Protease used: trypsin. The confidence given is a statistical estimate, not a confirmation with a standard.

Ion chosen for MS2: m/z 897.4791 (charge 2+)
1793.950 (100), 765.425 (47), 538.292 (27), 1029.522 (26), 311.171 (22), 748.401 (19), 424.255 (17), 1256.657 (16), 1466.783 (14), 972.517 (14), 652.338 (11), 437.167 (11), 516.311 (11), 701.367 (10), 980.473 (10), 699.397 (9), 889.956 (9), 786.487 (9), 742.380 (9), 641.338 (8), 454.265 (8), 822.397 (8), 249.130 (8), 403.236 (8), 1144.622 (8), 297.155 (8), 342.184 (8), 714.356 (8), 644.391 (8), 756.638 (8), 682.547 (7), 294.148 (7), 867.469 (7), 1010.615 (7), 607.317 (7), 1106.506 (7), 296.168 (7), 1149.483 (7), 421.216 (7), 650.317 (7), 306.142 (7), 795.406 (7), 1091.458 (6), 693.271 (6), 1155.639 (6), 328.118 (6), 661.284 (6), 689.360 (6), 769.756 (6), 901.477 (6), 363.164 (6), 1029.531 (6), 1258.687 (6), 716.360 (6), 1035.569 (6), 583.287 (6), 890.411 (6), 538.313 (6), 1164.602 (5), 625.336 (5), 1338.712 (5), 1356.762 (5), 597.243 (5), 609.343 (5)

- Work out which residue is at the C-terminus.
  Residue: lysine (K).

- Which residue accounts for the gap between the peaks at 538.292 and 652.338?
  Difference 114.046, in line with asparagine (N) (residue mass 114.043).

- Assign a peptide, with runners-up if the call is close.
  - NPVQVNIGNVDQLAANK - 99%

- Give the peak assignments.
  * 403.236 = y4
* 516.311 = y5
* 972.517 = y9
* 1029.531 = y10
* 1256.657 = y12
* 311.171 = b3
* 538.292 = b5
* 652.338 = b6
* 765.425 = b7
* 1035.569 = b10
* 742.380 = y7-NH3
* 1338.712 = y13-NH3
* 1466.783 = y14-NH3
* 294.148 = b3-NH3
* 421.216 = b4-H2O
* 748.401 = b7-NH3
* 1793.950 = precursor
* 424.255 = internal PVQV

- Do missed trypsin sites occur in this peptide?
  Missed cleavages: none.